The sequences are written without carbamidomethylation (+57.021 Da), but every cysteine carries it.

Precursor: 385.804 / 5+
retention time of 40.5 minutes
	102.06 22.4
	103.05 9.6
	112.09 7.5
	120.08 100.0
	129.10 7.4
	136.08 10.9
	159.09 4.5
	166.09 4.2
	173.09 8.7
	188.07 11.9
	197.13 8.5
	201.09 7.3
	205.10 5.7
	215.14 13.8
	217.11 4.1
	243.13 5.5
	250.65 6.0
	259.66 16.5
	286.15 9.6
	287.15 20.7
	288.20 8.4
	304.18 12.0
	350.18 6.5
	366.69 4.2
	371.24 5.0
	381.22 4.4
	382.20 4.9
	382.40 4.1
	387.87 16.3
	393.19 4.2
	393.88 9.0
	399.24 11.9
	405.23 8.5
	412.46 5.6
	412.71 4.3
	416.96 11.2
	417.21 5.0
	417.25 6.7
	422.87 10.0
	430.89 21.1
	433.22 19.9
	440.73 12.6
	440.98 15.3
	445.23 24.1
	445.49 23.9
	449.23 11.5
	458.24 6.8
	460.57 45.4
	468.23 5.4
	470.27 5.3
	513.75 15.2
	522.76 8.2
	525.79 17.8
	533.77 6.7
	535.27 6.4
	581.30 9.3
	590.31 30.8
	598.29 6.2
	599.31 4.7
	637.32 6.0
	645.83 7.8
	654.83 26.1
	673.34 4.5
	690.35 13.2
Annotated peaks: 288.20 [y2 +RL], 417.25 [y3 +E], 637.32 [y5 +GY], 525.79 [y8 2+ +KRE], 590.31 [y9 2+ +E], 393.88 [y9 3+], 654.83 [y10 2+ +E], 690.35 [y11 2+ +A], 460.57 [y11 3+], 304.18 [b2 +FR], 433.22 [b3 +E], 217.11 [b3 2+], 673.34 [b11 2+], 449.23 [b11 3+], 399.24 [y3-H2O], 581.30 [y9-H2O 2+], 645.83 [y10-H2O 2+], 287.15 [b2-NH3], 405.23 [a3], 382.20 [p-H2O 5+], 382.40 [p-NH3 5+], 173.09 [int AE-CO], 201.09 [int AE], 215.14 [int EL-CO], 243.13 [int EL], 286.15 [int RE], 470.27 [int RELA], 102.06 [Imm-E], 112.09 [Imm-R-NH3], 120.08 [Imm-F], 136.08 [Imm-Y]
Matches: {"FRELAEEKREGYERL": "firm"}
Mods: none | Theoretical neutral mass: 1923.9803 Da | Matched intensity: 61% | Source protein: Ferritin light chain (FTL, P02792) | Measured neutral mass: 1923.984 Da | Order not fixed by the main ion series: F1-R2, K8-E10, R14-L15

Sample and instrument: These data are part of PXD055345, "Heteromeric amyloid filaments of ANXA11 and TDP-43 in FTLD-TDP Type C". Source organism: Homo sapiens. Recorded for this sample: material: prefrontal cortex, sarkosyl-insoluble filament extract; clinical group: FTLD-TDP type C; extract: sarkosyl-insoluble, chymotrypsin digest; fraction: 2. Proteins were subjected to digestion with chymotrypsin. Fragment spectra were generated by HCD and measured on Q Exactive Plus.